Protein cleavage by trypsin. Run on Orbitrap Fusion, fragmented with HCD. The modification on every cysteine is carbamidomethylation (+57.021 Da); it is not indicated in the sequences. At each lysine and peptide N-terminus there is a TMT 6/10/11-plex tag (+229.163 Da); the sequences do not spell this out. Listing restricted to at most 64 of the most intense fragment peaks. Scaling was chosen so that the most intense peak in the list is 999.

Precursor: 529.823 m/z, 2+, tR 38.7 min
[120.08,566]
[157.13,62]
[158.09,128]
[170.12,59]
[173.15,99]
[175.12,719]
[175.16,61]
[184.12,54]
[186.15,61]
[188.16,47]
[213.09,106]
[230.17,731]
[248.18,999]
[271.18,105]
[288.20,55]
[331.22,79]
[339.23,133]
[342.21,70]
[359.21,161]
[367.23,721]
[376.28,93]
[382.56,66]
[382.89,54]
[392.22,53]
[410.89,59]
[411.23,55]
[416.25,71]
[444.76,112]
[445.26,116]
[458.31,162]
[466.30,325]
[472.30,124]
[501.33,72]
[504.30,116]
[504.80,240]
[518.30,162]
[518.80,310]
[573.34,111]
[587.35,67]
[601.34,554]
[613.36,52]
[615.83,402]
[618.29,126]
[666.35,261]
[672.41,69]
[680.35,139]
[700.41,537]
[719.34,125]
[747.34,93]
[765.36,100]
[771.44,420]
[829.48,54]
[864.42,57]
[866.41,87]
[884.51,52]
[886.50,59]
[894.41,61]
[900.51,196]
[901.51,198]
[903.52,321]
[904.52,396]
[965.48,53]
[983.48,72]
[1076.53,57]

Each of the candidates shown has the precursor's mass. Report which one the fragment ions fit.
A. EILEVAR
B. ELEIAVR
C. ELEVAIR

C; ELEVAIR.

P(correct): 95%
Assigned peaks:
175.12  y1+ +R
288.20  y2+ +I
458.31  y4+ +VA
587.35  y5+ +E
359.21  b1+ +E
472.30  b2+ +L
601.34  b3+ +E
700.41  b4+ +V
771.44  b5+ +A
158.09  y1-NH3+
271.18  y2-NH3+
342.21  y3-NH3+
331.22  a1+
573.34  a3+
672.41  a4+
230.17  intact tag